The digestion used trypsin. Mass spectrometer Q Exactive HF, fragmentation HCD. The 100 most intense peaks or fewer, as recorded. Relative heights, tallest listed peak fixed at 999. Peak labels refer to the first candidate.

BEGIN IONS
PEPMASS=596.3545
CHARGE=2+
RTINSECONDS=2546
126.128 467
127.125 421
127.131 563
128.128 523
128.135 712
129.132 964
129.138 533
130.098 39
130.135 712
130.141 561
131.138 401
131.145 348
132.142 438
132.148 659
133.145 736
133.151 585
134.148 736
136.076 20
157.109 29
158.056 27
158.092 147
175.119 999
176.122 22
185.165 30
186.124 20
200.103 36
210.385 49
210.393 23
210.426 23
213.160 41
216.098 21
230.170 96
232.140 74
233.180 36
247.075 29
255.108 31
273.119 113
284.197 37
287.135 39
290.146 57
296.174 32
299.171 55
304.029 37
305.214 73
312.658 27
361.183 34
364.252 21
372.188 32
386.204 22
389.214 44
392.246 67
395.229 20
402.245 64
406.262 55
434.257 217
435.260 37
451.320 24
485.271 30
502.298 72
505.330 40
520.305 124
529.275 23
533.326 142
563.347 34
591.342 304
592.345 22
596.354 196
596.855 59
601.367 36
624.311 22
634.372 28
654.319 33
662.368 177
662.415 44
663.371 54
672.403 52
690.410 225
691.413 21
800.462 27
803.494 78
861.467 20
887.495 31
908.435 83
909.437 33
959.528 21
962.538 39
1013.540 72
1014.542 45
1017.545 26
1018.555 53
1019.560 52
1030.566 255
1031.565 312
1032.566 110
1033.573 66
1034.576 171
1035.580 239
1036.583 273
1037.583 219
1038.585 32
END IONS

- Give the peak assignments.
    126.128 tag reporter
  127.125 tag reporter
  127.131 tag reporter
  128.128 tag reporter
  128.135 tag reporter
  129.132 tag reporter
  129.138 tag reporter
  130.135 tag reporter
  130.141 tag reporter
  131.138 tag reporter
  131.145 tag reporter
  132.142 tag reporter
  132.148 tag reporter
  133.145 tag reporter
  133.151 tag reporter
  134.148 tag reporter
  157.109 y1-H2O
  158.092 y1-NH3
  175.119 y1
  176.122 y1 isotope
  273.119 y2-NH3
  284.197 AVL internal
  290.146 y2
  299.171 QAV internal
  305.214 intact tag
  364.252 a1
  372.188 y3-NH3
  389.214 y3
  392.246 b1
  485.271 y4-NH3
  502.298 y4
  520.305 b2
  563.347 a3
  591.342 b3
  592.345 b3 isotope
  596.354 p++
  596.855 p++ isotope
  601.367 y5
  662.415 a4
  672.403 y6
  690.410 b4
  691.413 b4 isotope
  800.462 y7
  803.494 b5

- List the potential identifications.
  1. [TMTpro]-SQAVLVDR, probability 99%